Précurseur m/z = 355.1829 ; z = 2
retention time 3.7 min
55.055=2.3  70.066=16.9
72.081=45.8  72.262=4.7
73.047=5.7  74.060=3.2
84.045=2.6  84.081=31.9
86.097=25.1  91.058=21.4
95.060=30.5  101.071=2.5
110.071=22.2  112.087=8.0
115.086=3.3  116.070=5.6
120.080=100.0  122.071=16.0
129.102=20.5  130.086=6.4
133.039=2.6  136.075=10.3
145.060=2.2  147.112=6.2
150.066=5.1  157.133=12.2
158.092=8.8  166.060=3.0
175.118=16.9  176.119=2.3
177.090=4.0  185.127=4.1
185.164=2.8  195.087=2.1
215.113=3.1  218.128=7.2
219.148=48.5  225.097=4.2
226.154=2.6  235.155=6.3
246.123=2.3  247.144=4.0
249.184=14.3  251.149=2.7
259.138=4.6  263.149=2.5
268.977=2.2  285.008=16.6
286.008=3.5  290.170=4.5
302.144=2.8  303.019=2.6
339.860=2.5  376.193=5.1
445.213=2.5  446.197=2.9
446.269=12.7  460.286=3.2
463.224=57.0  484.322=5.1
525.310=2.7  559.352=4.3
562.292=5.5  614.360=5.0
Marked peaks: y1+ +R at 175.118; y4+ +GSG at 376.193; y5+ +S at 463.224; y6+ +V at 562.292; b2+ +FV at 247.144; y1-NH3+ at 158.092; y2-NH3+ at 215.113; y3-NH3+ at 302.144; y5-H2O+ at 445.213; y5-NH3+ at 446.197; a2+ at 219.148; SG internal at 145.060; V immonium at 72.081; R-NH3 immonium at 112.087; F immonium at 120.080
Peptide matches:
* FVSGSGR, very high, 98%
Theoretical neutral mass: 708.3555 Da
Intensity explained: 45%
Bond coverage: 4 of 6
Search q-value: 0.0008
Protein's organism: Nitrospira moscoviensis
Order not shown by the fragments: G4-G6

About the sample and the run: The sample analysed here came from Nitrospira moscoviensis. Sample conditions: run type: fraction series; strain: M-1; genome: NZ_CP011801.1; material: cells; medium: NOB mineral salts medium with nitrite; setting: membrane bioreactor, steady state; extract: soluble protein fraction, high pH reversed-phase fractionated; fraction: high pH fraction 3. The protease used was trypsin. The peptides were measured on Q Exactive.